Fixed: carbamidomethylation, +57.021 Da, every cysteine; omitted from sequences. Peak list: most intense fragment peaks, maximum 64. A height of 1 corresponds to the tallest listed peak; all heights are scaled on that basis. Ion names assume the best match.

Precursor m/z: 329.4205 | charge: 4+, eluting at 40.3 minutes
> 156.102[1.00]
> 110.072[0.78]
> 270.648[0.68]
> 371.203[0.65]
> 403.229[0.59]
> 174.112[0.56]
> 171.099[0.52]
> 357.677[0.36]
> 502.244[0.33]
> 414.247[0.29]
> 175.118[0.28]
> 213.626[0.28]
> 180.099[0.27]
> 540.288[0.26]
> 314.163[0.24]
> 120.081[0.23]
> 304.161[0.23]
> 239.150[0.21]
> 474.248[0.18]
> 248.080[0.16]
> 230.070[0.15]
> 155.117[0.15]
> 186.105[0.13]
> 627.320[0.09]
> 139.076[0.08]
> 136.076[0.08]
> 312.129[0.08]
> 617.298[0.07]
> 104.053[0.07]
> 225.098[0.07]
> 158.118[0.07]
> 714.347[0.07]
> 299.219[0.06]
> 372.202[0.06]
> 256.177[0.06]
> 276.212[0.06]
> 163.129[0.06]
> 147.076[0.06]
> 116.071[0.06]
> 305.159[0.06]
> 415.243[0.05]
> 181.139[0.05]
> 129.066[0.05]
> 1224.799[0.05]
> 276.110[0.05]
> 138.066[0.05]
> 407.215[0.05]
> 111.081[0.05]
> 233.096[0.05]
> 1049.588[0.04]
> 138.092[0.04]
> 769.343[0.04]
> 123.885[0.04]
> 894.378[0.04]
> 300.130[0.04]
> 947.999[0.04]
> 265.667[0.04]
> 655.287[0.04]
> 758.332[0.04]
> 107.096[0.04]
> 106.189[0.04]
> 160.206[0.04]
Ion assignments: 175.118 y1, 304.161 y2, 403.229 y3, 540.288 y4, 270.648 y4²⁺, 627.320 y5, 314.163 y5²⁺, 714.347 y6, 357.677 y6²⁺, 407.215 y7²⁺, 256.177 b2, 371.203 b3, 186.105 b3²⁺, 502.244 b4, 305.159 y5-H2O²⁺, 239.150 b2-NH3, 120.081 b2-NH3²⁺, 474.248 a4, 225.098 internal-SH, 312.129 internal-SSH, 104.053 imm. M, 110.072 imm. H
Best match: VRDMVSSHVER
Confidence: 99%
PTMs: none; Calculated monoisotopic mass: 1313.6510 Da; Error: +1.4 ppm; Intensity explained: 53%; Bonds covered: 9 of 10; Taxon: Homo sapiens; Order not shown by the fragments: V1-R2

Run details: Species: Homo sapiens. Sample conditions: material: cultured cells; method: SILAC triplex (light, medium, heavy), Q Exactive HCD DDA; mixed cell types: embryonic stem cells, embryonic stem cell-derived MSC, bone marrow-derived MSC; extract: nuclear protein fraction; fraction: 8. enzyme=trypsin. MS/MS fragmentation: HCD.